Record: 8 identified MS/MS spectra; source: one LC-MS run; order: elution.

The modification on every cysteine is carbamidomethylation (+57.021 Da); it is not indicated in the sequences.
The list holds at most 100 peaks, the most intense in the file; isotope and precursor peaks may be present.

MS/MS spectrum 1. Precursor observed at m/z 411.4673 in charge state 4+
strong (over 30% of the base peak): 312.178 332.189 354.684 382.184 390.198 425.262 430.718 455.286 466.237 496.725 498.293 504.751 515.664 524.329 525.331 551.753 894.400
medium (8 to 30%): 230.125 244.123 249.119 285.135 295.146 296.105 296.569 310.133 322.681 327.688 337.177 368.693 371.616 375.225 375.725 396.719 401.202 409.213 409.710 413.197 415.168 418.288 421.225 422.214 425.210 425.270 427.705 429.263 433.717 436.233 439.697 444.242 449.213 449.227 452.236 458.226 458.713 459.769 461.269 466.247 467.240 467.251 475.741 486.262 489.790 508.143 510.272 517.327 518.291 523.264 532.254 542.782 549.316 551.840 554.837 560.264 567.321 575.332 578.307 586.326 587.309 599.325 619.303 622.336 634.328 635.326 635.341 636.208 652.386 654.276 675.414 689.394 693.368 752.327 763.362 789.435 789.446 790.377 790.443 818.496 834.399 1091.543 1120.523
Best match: REYKEMGPQVIHR
Assignment confidence: confident, 99%
Matched intensity: 14%
Protein: Actin, cytoplasmic 2 (NEF87_003313, A0ABY6HUK8)
Measured neutral mass: 1641.840 Da
Assigned peaks:
* 295.146 = y2-NH3
* 312.178 = y2
* 375.225 = y6++
* 421.225 = a3
* 425.262 = y3
* 449.213 = b3
* 524.329 = y4
* 551.753 = b9-NH3++
* 560.264 = b9++
* 652.386 = y5
* 789.435 = y7-NH3
* 894.400 = b7

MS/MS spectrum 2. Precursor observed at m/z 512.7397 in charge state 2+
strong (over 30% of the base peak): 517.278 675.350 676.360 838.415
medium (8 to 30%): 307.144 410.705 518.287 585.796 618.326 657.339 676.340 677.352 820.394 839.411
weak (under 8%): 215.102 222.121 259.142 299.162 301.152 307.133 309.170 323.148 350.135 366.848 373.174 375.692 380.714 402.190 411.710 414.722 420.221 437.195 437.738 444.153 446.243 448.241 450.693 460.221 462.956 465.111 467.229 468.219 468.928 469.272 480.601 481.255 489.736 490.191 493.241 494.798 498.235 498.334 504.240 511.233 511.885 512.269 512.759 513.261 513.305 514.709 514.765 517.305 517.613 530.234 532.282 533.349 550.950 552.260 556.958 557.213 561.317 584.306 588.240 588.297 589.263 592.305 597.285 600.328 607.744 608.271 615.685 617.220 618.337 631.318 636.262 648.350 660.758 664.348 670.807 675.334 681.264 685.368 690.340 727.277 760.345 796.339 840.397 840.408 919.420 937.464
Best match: DAYGTPLCK
Assignment confidence: confident, 99%
Matched intensity: 47%
Protein: Small ribosomal subunit protein uS15 (rps15, A0ABY6HJY6)
Measured neutral mass: 1023.465 Da
Assigned peaks:
* 259.142 = y4++
* 301.152 = y5-NH3++
* 307.144 = y2
* 350.135 = b3
* 410.705 = y7-H2O++
* 420.221 = y3
* 490.191 = b5-H2O
* 517.278 = y4
* 600.328 = y5-H2O
* 618.326 = y5
* 657.339 = y6-H2O
* 675.350 = y6
* 676.360 = y6 isotope
* 820.394 = y7-H2O
* 838.415 = y7
* 839.411 = y7 isotope
* 840.408 = y7 2nd isotope

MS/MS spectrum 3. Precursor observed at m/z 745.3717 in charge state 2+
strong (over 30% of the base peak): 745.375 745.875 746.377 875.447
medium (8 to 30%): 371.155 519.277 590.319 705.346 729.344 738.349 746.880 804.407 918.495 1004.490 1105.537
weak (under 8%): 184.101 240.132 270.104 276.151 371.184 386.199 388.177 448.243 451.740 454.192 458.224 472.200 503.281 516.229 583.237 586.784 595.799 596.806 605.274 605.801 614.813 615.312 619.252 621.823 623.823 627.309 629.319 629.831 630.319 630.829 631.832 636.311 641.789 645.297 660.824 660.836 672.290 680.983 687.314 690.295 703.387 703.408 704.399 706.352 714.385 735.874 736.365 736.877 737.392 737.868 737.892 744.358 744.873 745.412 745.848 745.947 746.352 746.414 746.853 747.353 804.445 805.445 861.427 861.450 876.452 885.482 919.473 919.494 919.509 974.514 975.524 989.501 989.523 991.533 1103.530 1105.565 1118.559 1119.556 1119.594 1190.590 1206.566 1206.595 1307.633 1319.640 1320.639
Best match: GIESEIQKEEAEK
Assignment confidence: fairly confident, 90%
Matched intensity: 40%
Protein: Tetratricopeptide repeat protein (NEF87_003964, A0ABY6HVZ0)
Measured neutral mass: 1488.729 Da
Assigned peaks:
* 276.151 = y2
* 458.224 = y4-H2O
* 516.229 = b5
* 586.784 = y10-H2O++
* 595.799 = y10++
* 605.274 = y5
* 629.319 = b6
* 736.365 = prec-H2O++
* 745.375 = prec++
* 745.875 = prec++ isotope
* 746.377 = prec++ 2nd isotope
* 746.880 = prec++ 3rd isotope
* 861.427 = y7
* 885.482 = b8
* 974.514 = y8
* 975.524 = y8 isotope
* 1190.590 = y10
* 1319.640 = y11
* 1320.639 = y11 isotope

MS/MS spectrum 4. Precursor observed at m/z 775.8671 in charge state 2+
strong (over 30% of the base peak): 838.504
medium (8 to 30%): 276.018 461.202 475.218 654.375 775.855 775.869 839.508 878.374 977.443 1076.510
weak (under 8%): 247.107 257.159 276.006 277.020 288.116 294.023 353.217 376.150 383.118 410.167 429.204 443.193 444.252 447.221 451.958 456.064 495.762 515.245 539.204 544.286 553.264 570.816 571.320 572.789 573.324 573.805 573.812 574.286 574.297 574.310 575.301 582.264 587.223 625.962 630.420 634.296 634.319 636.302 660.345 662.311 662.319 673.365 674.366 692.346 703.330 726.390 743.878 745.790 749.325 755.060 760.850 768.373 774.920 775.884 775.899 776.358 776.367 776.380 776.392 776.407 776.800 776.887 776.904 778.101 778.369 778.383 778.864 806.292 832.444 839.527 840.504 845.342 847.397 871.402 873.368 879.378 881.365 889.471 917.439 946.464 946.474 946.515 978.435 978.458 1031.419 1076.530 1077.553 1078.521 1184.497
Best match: IDM(+15.99)VVVEDTEEQK
Assignment confidence: confident, 99%
Matched intensity: 20%
Protein: 30S ribosomal protein S7 (NEF87_001569, A0ABY6HS41)
Measured neutral mass: 1549.720 Da
Assigned peaks:
* 257.159 = y2-H2O
* 376.150 = b3
* 475.218 = b4
* 515.245 = y4-H2O
* 574.286 = b5
* 634.296 = y5
* 673.365 = b6
* 749.325 = y6
* 775.869 = prec++
* 878.374 = y7
* 879.378 = y7 isotope
* 917.439 = b8
* 977.443 = y8
* 1076.510 = y9

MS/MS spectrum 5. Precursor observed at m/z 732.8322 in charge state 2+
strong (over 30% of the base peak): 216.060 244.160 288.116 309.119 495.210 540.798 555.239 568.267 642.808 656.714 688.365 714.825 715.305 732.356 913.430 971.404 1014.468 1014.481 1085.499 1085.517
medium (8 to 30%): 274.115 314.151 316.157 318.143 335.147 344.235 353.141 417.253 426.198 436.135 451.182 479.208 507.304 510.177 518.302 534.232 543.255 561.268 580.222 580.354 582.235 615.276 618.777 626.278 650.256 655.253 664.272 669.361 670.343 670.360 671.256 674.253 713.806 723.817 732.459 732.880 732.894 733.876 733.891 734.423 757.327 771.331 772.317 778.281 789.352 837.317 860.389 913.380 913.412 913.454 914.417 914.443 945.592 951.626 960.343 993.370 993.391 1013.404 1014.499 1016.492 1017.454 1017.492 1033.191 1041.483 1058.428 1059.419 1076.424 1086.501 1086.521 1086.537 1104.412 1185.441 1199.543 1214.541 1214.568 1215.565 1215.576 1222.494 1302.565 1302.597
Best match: YSEATDEYYVPK
Assignment confidence: fairly confident, 90%
Matched intensity: 18%
Protein: Flavin-dependent thymidylate synthase (thyX, A0ABY6HSG3)
Measured neutral mass: 1463.650 Da
Assigned peaks:
* 451.182 = b4
* 543.255 = y9++
* 669.361 = y5
* 723.817 = prec-H2O++
* 778.281 = b7-H2O
* 913.430 = y7
* 1014.481 = y8
* 1085.517 = y9
* 1086.521 = y9 isotope
* 1104.412 = b9-H2O
* 1214.568 = y10
* 1215.565 = y10 isotope
* 1215.576 = y10 isotope

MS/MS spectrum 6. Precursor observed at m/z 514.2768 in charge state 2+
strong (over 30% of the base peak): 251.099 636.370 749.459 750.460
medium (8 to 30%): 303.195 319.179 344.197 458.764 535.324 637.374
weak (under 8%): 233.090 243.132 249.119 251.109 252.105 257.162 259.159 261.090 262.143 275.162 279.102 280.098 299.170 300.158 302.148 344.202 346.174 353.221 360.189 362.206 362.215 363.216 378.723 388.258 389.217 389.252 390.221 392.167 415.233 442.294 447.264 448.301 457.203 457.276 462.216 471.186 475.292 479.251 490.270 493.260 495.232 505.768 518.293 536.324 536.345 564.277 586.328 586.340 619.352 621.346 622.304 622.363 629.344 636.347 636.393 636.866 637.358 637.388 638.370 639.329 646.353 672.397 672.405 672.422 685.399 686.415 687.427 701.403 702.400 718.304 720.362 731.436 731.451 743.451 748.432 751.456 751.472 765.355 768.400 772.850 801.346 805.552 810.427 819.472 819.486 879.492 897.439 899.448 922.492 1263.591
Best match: DYITFIQK
Assignment confidence: confident, 98%
Matched intensity: 51%
Protein: Aminopeptidase (NEF87_003171, A0ABY6HTP2)
Measured neutral mass: 1026.539 Da
Assigned peaks:
* 251.099 = a2
* 252.105 = a2 isotope
* 257.162 = y2-H2O
* 261.090 = b2-H2O
* 279.102 = b2
* 388.258 = y3
* 475.292 = internal ITFI
* 490.270 = internal TFIQ
* 505.768 = prec-NH3++
* 518.293 = y4-NH3
* 535.324 = y4
* 536.324 = y4 isotope
* 619.352 = y5-NH3
* 636.370 = y5
* 731.451 = y6-H2O
* 749.459 = y6
* 750.460 = y6 isotope

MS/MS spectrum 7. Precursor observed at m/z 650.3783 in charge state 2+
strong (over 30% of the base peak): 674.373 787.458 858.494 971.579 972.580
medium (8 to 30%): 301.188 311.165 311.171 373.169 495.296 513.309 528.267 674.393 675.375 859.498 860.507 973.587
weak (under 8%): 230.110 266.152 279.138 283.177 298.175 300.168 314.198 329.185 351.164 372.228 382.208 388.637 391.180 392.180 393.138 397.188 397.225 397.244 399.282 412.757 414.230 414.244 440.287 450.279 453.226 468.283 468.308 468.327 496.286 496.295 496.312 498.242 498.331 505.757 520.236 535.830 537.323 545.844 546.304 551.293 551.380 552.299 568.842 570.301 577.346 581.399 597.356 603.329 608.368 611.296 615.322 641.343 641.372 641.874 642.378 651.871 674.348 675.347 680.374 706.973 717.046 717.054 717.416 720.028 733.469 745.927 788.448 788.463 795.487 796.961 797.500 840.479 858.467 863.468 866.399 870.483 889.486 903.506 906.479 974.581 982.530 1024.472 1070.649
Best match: AGTVLALGLIEDK
Assignment confidence: confident, 99%
Matched intensity: 61%
Protein: CN hydrolase domain-containing protein (NEF87_002976, A0ABY6HT45)
Measured neutral mass: 1298.742 Da
Assigned peaks:
* 230.110 = b3
* 301.188 = a4
* 311.171 = b4-H2O
* 329.185 = b4
* 373.169 = y3-H2O
* 391.180 = y3
* 495.296 = b6-H2O
* 496.295 = b6-H2O isotope
* 513.309 = b6
* 535.830 = y10++
* 577.346 = y11-H2O++
* 641.372 = prec-H2O++
* 641.874 = prec-H2O++ isotope
* 642.378 = prec-H2O++ 2nd isotope
* 674.373 = y6
* 675.375 = y6 isotope
* 787.458 = y7
* 788.463 = y7 isotope
* 840.479 = y8-H2O
* 858.494 = y8
* 859.498 = y8 isotope
* 860.507 = y8 2nd isotope
* 971.579 = y9
* 972.580 = y9 isotope
* 973.587 = y9 2nd isotope
* 1070.649 = y10

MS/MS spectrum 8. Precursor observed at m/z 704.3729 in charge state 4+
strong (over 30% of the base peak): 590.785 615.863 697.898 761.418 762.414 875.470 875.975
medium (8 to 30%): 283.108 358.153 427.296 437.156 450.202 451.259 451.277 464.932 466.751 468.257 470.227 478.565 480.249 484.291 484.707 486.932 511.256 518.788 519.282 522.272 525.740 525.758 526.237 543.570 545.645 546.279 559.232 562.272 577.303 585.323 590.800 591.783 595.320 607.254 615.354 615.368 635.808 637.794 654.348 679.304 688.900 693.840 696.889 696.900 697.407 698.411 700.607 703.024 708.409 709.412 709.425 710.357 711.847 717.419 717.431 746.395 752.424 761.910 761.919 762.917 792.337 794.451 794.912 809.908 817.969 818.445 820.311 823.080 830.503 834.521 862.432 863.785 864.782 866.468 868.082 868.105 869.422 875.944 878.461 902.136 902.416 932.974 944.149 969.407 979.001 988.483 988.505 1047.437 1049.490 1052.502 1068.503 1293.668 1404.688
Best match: IVTHSGINQDDIEYSAQIISDVIRK
Assignment confidence: confident, 99%
Matched intensity: 35%
Protein: Aromatic amino acid beta-eliminating lyase/threonine aldolase domain-containing protein (NEF87_003467, A0ABY6HXV7)
Measured neutral mass: 2813.462 Da
Assigned peaks:
* 450.202 = internal YSAQ
* 451.259 = b4
* 464.932 = y12+++
* 466.751 = b9-H2O++
* 484.291 = internal DVIR
* 545.645 = y14+++
* 577.303 = b6-H2O
* 590.785 = b11++
* 595.320 = b6
* 615.368 = y11++
* 696.900 = y12++
* 708.409 = b7
* 709.412 = b7 isotope
* 711.847 = b13++
* 717.431 = y6
* 752.424 = y13-H2O++
* 761.418 = y13++
* 761.919 = y13++ isotope
* 817.969 = y14++
* 830.503 = y7
* 866.468 = y15-H2O++
* 868.105 = y23+++
* 875.470 = y15++
* 875.975 = y15++ isotope
* 932.974 = y16++
* 988.505 = y17-NH3++
* 1293.668 = b12
* 1404.688 = b13-H2O

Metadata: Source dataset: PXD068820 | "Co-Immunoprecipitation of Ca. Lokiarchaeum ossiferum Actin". This one is from Candidatus Lokiarchaeum ossiferum. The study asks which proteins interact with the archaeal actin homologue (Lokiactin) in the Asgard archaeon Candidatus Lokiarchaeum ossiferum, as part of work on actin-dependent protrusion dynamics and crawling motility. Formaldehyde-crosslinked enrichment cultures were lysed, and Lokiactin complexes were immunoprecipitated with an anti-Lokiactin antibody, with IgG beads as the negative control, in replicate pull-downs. The sample: material: formaldehyde-crosslinked cell lysate; treatment: anti-Lokiactin antibody pull-down; extract: immunoprecipitation, on-bead digest. Proteolysis was carried out with trypsin. Instrument: timsTOF HT.